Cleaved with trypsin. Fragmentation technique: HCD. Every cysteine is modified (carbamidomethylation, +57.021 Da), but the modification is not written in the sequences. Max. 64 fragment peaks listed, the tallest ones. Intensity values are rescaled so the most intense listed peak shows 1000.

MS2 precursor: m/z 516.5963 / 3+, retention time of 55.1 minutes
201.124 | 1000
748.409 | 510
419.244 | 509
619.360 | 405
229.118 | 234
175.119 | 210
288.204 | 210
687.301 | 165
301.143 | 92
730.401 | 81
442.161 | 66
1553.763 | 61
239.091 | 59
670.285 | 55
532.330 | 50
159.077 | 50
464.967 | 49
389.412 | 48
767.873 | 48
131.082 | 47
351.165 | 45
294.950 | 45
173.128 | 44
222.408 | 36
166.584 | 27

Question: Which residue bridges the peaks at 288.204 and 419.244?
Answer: For a gap of 131.040, the match is methionine (M), with residue mass 131.040.

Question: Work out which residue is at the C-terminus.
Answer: The residue is arginine (R).

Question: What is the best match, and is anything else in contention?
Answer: DLSAENGLESLMLR (prob. 0.99)

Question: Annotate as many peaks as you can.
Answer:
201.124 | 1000 [a2]
748.409 | 510 [y6]
419.244 | 509 [y3]
619.360 | 405 [y5]
229.118 | 234 [b2]
175.119 | 210 [y1]
288.204 | 210 [y2]
687.301 | 165 [b7]
301.143 | 92 [n/a]
730.401 | 81 [y6-H2O]
442.161 | 66 [n/a]
1553.763 | 61 [n/a]
239.091 | 59 [n/a]
670.285 | 55 [n/a]
532.330 | 50 [y4]
159.077 | 50 [SA internal]
464.967 | 49 [n/a]
389.412 | 48 [n/a]
767.873 | 48 [n/a]
131.082 | 47 [SA-CO internal]
351.165 | 45 [n/a]
294.950 | 45 [n/a]
173.128 | 44 [n/a]
222.408 | 36 [n/a]
166.584 | 27 [n/a]